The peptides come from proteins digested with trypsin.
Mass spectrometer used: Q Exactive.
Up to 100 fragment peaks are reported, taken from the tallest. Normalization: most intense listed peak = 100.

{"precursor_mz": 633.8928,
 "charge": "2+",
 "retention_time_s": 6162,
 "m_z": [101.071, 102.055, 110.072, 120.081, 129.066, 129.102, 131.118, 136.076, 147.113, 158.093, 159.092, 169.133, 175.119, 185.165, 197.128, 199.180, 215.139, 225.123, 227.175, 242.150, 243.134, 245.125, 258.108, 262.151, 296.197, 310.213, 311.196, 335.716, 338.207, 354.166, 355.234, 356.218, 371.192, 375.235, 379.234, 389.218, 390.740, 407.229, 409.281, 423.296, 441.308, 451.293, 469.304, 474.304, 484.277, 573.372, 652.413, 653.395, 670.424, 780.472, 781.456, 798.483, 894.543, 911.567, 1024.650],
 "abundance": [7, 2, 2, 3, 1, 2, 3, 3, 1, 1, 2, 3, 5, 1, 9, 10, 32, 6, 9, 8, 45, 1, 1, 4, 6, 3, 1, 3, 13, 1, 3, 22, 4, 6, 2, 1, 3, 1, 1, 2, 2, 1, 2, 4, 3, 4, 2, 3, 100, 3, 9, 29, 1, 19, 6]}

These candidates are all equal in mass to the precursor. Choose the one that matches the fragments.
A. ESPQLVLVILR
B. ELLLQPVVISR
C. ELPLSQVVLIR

B = ELLLQPVVISR.

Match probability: 99%
What each peak is: y1 175.119 | y2 262.151 | y3 375.235 | y4 474.304 | y5 573.372 | y6 670.424 | y6^2+ 335.716 | y7 798.483 | y8 911.567 | y9 1024.650 | b2 243.134 | b3 356.218 | b4 469.304 | y1-NH3 158.093 | y2-NH3 245.125 | y6-H2O 652.413 | y6-NH3 653.395 | y7-H2O 780.472 | y7-NH3 781.456 | y7-H2O^2+ 390.740 | y8-NH3 894.543 | b2-H2O 225.123 | b3-H2O 338.207 | b4-H2O 451.293 | a1 102.055 | a2 215.139 | a4 441.308 | internal PV-CO 169.133 | internal PV 197.128 | internal LL-CO 199.180 | internal LL 227.175 | internal LQ 242.150 | internal PVV 296.197 | internal LLQ 355.234 | internal PVVI 409.281 | imm. Q 101.071